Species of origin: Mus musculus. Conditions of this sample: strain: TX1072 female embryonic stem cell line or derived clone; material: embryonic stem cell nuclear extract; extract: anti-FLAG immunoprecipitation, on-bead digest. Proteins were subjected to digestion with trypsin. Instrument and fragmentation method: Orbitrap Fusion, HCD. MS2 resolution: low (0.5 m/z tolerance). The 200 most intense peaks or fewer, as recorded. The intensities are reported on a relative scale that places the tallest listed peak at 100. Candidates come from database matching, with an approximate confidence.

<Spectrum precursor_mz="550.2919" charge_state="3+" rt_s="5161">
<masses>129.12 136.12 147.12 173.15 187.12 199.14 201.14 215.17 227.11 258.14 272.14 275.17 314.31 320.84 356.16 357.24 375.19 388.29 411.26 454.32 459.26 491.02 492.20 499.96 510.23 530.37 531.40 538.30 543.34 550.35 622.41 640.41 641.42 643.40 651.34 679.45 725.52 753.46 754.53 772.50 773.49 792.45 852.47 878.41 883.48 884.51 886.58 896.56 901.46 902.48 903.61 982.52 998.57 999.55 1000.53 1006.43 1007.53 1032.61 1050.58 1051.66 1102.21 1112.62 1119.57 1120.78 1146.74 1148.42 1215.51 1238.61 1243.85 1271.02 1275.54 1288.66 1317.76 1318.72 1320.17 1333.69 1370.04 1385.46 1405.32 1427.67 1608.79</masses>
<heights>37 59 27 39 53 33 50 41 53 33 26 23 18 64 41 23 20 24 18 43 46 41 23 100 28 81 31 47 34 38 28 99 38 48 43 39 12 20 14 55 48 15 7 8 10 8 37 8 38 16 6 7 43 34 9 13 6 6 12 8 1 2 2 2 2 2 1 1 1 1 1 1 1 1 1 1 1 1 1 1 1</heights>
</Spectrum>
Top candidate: TGLCYLPEELAALQK (confident)
Formula: C74H121N17O23S | Bond coverage: 12 of 14 | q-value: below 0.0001 | Protein: Protein flightless-1 homolog (Flii, Q9JJ28) | Protein positions: 43-57 | Neutral mass: 1647.854 Da | Order taken from the database: T1-L3
Ions assigned: 499.96 y9++, 530.37 y5, 136.12 Y immonium, 772.50 y7, 643.40 y6, 538.30 b5, 459.26 y4, 998.57 y9, 651.34 b6, 901.46 y8, 129.12 y1-H2O, 999.55 y9 13C, 258.14 y2-NH3, 531.40 y5 13C, 622.41 b12-H2O++, 510.23 a5, 147.12 y1, 272.14 b3, 388.29 y3, 275.17 y2, 375.19 b4, 902.48 y8 13C, 1006.43 b9, 883.48 y8-H2O, 1007.53 b9 13C, 1119.57 b10